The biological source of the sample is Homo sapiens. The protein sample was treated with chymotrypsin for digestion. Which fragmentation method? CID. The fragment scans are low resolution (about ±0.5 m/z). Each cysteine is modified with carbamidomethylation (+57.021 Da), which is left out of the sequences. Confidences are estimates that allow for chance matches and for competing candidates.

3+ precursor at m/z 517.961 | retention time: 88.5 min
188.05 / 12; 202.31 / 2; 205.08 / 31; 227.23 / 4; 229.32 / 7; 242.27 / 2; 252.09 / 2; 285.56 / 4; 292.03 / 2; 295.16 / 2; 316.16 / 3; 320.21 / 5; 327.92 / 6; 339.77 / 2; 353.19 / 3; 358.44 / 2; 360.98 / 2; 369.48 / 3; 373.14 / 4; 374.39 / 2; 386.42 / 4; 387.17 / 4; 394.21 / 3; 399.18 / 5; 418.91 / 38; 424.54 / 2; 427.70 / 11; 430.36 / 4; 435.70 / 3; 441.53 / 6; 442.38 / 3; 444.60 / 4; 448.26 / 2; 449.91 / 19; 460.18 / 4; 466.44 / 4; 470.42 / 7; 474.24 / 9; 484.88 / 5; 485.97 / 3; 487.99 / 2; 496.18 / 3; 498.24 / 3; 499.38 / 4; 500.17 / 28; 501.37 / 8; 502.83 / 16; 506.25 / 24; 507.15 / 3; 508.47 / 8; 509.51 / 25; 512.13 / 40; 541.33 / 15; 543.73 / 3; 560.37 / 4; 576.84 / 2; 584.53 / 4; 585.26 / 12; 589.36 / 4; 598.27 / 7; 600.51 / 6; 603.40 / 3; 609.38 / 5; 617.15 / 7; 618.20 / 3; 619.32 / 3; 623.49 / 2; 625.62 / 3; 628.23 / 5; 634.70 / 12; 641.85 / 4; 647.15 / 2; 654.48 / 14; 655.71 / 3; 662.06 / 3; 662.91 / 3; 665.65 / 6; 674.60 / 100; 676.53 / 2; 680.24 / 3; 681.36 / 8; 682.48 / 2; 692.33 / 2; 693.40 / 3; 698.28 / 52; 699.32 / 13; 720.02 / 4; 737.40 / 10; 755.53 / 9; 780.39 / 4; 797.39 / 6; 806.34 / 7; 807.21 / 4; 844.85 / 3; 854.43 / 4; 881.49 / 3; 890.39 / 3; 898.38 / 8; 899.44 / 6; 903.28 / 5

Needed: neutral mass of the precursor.
1550.861 Da, which is the difference m/z − 1.00728 multiplied by 3.

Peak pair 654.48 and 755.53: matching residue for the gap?
The gap equals 101.05 and corresponds to threonine (T), which has a residue mass of 101.05.

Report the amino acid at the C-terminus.
Tryptophan, W.

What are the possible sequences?
RVVSVLTVLHQDW
Estimated confidence: 0.99

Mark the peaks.
- y1, 205.08
- y2, 320.21
- y3, 448.26
- y4, 585.26
- y5, 698.28
- y6, 797.39
- y7, 898.38
- y7²⁺, 449.91
- y8²⁺, 506.25
- b5, 541.33
- b6, 654.48
- b7, 755.53
- b8²⁺, 427.70
- b12²⁺, 674.60
- y1-NH3, 188.05
- y5-NH3, 681.36
- b7-H2O, 737.40
- b8-H2O²⁺, 418.91
- parent-H2O³⁺, 512.13
- y5-NH3 iso1, 682.48
- y5 iso1, 699.32
- y7 iso1, 899.44

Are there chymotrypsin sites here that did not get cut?
2 (after L6 and L9).

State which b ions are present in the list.
b5, b6, b7, b8 and b12.

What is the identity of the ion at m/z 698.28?
Peak m/z 698.28 -> y5: the last 5 residues (LHQDW), charge 1+.